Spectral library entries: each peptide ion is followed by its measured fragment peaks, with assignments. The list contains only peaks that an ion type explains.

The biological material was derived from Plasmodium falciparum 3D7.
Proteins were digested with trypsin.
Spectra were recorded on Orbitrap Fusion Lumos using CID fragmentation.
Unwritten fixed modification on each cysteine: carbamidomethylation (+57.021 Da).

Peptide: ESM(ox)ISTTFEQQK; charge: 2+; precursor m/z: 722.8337
<peaks>
• 346.107 40 [b3-18]
• 364.118 13 [b3]
• 385.220 4 [y3-18]
• 386.205 4 [y3-17]
• 403.229 8 [y3]
• 459.191 22 [b4-18]
• 477.201 8 [b4]
• 514.267 5 [y4-18]
• 532.273 25 [y4]
• 546.223 21 [b5-18]
• 614.798 15 [y10^2]
• 647.268 4 [b6-18]
• 679.341 33 [y5]
• 690.836 6 [p-64^2]
• 780.389 38 [y6]
• 881.436 48 [y7]
• 895.391 4 [b8-18]
• 950.463 5 [y8-18]
• 968.467 100 [y8]
• 1024.423 4 [b9-18]
• 1042.440 4 [b9]
• 1081.553 18 [y9]
• 1280.549 4 [b11-18]
</peaks>
Confidence: 99%